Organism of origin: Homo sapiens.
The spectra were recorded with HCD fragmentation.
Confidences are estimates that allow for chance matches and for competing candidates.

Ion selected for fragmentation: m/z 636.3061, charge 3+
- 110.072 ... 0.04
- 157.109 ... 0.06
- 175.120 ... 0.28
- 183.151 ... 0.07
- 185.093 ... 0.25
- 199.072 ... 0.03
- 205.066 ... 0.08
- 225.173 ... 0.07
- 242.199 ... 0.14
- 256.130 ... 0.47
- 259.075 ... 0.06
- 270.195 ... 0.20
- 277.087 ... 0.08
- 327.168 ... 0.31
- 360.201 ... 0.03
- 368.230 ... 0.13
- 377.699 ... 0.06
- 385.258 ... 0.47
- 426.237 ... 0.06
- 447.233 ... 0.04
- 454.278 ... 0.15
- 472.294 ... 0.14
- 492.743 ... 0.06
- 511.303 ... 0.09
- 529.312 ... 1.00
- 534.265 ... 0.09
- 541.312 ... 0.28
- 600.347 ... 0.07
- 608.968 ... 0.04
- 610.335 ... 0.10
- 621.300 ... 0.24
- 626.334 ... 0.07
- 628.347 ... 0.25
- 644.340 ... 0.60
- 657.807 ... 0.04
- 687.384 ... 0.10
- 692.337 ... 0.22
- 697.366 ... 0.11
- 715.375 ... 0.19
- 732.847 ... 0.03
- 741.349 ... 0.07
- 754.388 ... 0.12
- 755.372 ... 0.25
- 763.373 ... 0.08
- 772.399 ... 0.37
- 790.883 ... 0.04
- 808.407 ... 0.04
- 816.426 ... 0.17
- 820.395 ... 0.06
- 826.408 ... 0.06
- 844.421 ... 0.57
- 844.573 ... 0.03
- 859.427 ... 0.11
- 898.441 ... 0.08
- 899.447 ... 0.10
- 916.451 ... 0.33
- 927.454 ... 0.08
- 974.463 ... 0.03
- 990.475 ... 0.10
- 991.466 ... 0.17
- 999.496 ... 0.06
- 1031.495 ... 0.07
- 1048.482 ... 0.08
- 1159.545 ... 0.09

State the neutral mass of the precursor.
The m/z less the proton mass (1.00728), all multiplied by 3, is 1905.896 Da.

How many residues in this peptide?
18 amino acid residues.

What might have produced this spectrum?
RLPSSSSEM[Oxidation]GSQDGSPLR
Posterior probability: 0.99
Alternative assignments: none

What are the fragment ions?
y1-H2O 157.109, y1 175.120, int. PS 185.093, int. M[Oxidation]G 205.066, a2 242.199, int. EM[Oxidation]-H2O 259.075, b2 270.195, int. EM[Oxidation] 277.087, y3-NH3 368.230, y7-H2O++ 377.699, y3 385.258, b4 454.278, y4 472.294, y5-H2O 511.303, y5 529.312, b5 541.312, a6 600.347, b6-H2O 610.335, y6-H2O 626.334, b6 628.347, y6 644.340, a7 687.384, b7-H2O 697.366, b7 715.375, y7-H2O 754.388, y7-NH3 755.372, y7 772.399, a8 816.426, b8-H2O 826.408, b8 844.421, y8 859.427, y9-H2O 898.441, y9 916.451, b9-CH4SO 927.454, b9 991.466, y10-CH4SO 999.496, b10 1048.482

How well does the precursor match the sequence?
The error is +6.0 ppm relative to the theoretical m/z of 636.3023.

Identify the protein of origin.
Glutathione hydrolase 7 (GGT7, Q9UJ14), residues 69 to 86.

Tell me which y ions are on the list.
y1, y3, y4, y5, y6, y7, y8 and y9.

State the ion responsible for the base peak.
The ion y5 gives the peak at m/z 529.312; it corresponds to the last 5 residues (GSPLR), charge 1+.